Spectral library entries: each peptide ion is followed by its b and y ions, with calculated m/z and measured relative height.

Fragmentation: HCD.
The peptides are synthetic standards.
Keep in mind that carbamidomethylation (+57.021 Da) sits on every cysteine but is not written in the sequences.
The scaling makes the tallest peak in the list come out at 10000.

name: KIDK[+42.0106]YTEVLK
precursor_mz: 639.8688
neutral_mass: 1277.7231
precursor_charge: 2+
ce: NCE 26
mz: [147.11, 242.19, 260.20, 357.21, 359.27, 460.74, 575.82, 589.36, 690.38, 752.42, 791.43, 920.47, 922.52, 1019.54, 1037.55, 1132.62, 1150.64]
rel: [4241, 1616, 3637, 1918, 1515, 404, 404, 505, 404, 1918, 404, 3738, 3131, 5858, 10000, 3637, 5552]
assignment: ["y1", "b2", "y2", "b3", "y3", "b7++", "y9++", "y5", "b5", "y6", "b6", "b7", "y7", "b8", "y8", "b9", "y9"]

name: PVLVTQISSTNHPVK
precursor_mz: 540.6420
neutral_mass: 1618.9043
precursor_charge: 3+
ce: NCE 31
mz: [147.11, 197.13, 246.18, 310.21, 343.23, 348.20, 391.71, 409.28, 435.23, 480.29, 491.77, 510.33, 555.80, 594.34, 606.32, 638.39, 655.86, 695.38, 712.40, 737.41, 751.47, 761.93, 782.42, 869.45, 982.53, 1110.59, 1211.64]
rel: [1700, 5498, 300, 3601, 3301, 300, 900, 3000, 2200, 800, 800, 1700, 500, 1100, 2700, 4800, 1200, 2200, 3201, 100, 600, 700, 4700, 10000, 2600, 400, 700]
assignment: ["y1", "b2", "y2", "b3", "y3", "y6++", "y7++", "b4", "y8++", "y4", "y9++", "b5", "y10++", "y5", "y11++", "b6", "y12++", "y6", "y13++", "b14++", "b7", "y14++", "y7", "y8", "y9", "y10", "y11"]

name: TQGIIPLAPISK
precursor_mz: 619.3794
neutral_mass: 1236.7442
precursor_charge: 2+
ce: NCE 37
mz: [147.11, 230.11, 234.14, 287.14, 347.23, 363.23, 400.22, 444.28, 515.32, 628.40, 725.46, 838.54, 1008.65]
rel: [300, 6401, 3701, 7798, 400, 500, 1500, 10000, 2300, 300, 4700, 1200, 600]
assignment: ["y1", "b2", "y2", "b3", "y3", "y7++", "b4", "y4", "y5", "y6", "y7", "y8", "y10"]

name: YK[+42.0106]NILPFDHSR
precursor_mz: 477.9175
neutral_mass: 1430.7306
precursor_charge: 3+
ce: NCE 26
mz: [175.12, 200.11, 257.62, 262.15, 331.16, 334.18, 337.70, 379.68, 399.21, 436.22, 448.22, 492.77, 514.24, 549.79, 561.30, 634.84, 661.31, 674.39, 758.36, 871.44]
rel: [200, 300, 200, 300, 100, 2100, 200, 4700, 1300, 1300, 2100, 100, 1400, 1000, 4099, 900, 1600, 800, 10000, 1100]
assignment: ["y1", "y3++", "y4++", "y2", "y5++", "b2", "b5++", "y6++", "y3", "y7++", "b3", "y8++", "y4", "y9++", "b4", "y10++", "y5", "b5", "y6", "y7"]